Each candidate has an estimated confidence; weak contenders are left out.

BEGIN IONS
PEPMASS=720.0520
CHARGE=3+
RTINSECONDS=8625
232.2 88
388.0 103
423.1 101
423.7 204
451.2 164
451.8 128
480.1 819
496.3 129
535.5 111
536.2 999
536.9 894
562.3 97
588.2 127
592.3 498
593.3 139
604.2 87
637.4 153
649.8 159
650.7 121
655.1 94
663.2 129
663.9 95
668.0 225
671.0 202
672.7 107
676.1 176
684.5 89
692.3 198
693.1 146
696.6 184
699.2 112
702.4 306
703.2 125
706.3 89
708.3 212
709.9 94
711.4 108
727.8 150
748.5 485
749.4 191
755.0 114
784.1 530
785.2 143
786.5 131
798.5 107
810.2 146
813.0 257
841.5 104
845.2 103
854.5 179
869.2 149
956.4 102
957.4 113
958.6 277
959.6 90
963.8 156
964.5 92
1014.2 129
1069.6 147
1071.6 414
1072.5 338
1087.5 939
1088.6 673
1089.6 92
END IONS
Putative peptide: [TMTpro]-MGSPAPLLPGDLLGGGSDSI 0.90
PTMs: a TMTpro tag on the N-terminus
Theoretical neutral mass: 2157.1312 Da
Intensity explained: 41%
Bond coverage: 6 of 19
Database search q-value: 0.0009
Interpreted peaks: {"480.1": "b7++", "562.3": "b3-H2O", "592.3": "y7", "593.3": "y7 isotope", "671.0": "b11++", "748.5": "b5", "749.4": "b5 isotope", "784.1": "b13++", "958.6": "b7", "959.6": "b7 isotope", "1014.2": "b19++", "1071.6": "b8", "1072.5": "b8 isotope", "1087.5": "y12", "1088.6": "y12 isotope"}

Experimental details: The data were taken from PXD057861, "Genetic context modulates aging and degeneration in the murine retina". Origin (species): Mus musculus. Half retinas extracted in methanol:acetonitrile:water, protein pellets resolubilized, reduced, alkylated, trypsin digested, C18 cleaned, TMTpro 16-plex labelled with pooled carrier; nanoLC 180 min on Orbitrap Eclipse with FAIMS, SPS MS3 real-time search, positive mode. Conditions of this sample: material: retina; mixed conditions: nine mouse strains at 4, 12 and 18 months, both sexes, plus pooled carrier channel. Digestion enzyme: trypsin. Peptides were fragmented with CID and the spectra were recorded on Orbitrap Eclipse. Fragment m/z values are accurate only to about 0.5.